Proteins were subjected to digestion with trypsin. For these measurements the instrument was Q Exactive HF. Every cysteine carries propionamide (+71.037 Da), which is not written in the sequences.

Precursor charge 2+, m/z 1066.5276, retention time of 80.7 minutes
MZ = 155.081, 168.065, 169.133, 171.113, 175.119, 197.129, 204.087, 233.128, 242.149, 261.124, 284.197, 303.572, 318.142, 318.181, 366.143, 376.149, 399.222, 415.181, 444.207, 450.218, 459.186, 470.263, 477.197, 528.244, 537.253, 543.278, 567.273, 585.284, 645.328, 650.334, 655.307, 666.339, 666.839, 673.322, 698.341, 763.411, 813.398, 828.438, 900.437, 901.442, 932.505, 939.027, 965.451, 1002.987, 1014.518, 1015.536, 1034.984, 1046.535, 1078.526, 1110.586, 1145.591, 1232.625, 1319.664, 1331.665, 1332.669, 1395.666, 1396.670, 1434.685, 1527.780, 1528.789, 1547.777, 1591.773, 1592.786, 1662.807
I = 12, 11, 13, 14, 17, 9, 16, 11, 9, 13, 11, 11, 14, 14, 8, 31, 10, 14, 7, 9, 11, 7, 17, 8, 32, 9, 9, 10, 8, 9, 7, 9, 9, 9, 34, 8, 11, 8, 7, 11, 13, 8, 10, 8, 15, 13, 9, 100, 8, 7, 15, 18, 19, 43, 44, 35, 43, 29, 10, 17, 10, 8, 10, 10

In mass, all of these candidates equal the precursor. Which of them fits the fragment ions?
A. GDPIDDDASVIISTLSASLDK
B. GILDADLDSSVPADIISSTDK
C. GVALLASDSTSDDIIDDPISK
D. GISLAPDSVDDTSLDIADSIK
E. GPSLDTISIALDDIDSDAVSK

Selected: B, GILDADLDSSVPADIISSTDK.

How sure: secure, 99%
Labelled peaks: {"y_10": 1046.535, "y_5": 537.253, "y_14": 1434.685, "y_13": 1319.664, "y_12": 1232.625, "y_11": 1145.591, "b_2": 171.113, "internal-LDAD": 415.181, "b_3": 284.197, "b_8": 813.398, "y_16": 1662.807, "b_4": 399.222, "y_15": 1547.777, "b_6": 585.284, "y_6": 650.334, "y_4": 450.218, "b_6-H2O": 567.273, "y_7": 763.411, "b_9": 900.437, "b_5": 470.263}